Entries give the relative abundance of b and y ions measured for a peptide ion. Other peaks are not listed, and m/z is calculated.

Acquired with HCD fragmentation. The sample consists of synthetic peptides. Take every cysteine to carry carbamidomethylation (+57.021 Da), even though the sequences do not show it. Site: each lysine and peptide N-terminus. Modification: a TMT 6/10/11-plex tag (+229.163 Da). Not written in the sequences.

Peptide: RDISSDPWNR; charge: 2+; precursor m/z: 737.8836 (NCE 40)
175.119  230 = y1;
289.162  20 = y2;
386.271  50 = b1;
452.240  110 = b6++;
475.241  10 = y3;
500.767  30 = b7++;
501.298  50 = b2;
572.294  1000 = y4;
788.446  40 = b5;
903.473  460 = b6;
974.469  20 = y8

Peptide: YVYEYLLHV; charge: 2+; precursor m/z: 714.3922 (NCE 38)
255.145  1000 = y2;
368.229  90 = y3;
393.234  240 = b1;
481.313  10 = y4;
492.302  290 = b2;
655.365  200 = b3;
784.408  870 = b4;
947.471  810 = b5;
1060.555  490 = b6;
1173.639  120 = b7

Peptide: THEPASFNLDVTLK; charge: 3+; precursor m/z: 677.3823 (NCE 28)
299.163  20 = b3++;
347.690  50 = b4++;
376.276  320 = y1;
383.208  90 = b5++;
426.724  100 = b6++;
468.277  50 = b2;
489.360  330 = y2;
500.258  80 = b7++;
557.280  610 = b8++;
590.407  710 = y3;
597.319  220 = b3;
613.822  310 = b9++;
671.335  1000 = b10++;
689.476  300 = y4;
717.414  40 = y11++;
720.870  210 = b11++;
765.409  70 = b5;
771.393  90 = b12++;
804.503  390 = y5;
852.441  60 = b6;
917.587  90 = y6;
999.510  30 = b7;
1031.630  50 = y7;
1113.553  40 = b8;
1226.637  20 = b9;
1341.664  20 = b10